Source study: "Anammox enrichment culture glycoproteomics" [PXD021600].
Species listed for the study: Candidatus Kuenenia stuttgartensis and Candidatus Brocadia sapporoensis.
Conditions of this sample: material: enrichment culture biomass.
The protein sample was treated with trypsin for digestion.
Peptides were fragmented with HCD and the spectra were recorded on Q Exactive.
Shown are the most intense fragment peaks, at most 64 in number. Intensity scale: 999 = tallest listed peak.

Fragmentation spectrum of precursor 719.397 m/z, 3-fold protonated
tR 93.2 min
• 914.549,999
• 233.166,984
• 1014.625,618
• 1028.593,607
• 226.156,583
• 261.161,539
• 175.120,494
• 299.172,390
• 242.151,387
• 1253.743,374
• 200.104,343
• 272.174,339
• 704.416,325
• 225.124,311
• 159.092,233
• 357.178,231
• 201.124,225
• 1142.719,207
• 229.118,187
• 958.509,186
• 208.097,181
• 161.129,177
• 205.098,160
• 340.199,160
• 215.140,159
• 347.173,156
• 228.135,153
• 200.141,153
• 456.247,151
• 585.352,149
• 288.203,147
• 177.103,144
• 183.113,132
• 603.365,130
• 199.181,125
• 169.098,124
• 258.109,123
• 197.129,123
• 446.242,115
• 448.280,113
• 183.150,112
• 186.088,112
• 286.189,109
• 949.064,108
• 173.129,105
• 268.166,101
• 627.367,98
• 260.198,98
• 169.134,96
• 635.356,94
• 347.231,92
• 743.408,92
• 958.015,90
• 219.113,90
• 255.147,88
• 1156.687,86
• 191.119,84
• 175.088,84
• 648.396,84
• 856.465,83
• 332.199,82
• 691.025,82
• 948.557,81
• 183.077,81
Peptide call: LQGFLDDNPKNPITW(ox)LIR (tentative)
Precursor neutral mass: 2155.169 Da
Annotation: {"159.092": "imm. W", "175.120": "y1", "225.124": "b2-NH3", "242.151": "b2", "288.203": "y2", "299.172": "b3", "340.199": "internal NPK", "446.242": "b4", "585.352": "y4-H2O", "603.365": "y4", "704.416": "y5", "914.549": "y7", "958.015": "y16²⁺", "958.509": "y16²⁺+i", "1028.593": "y8", "1156.687": "y9", "1253.743": "y10"}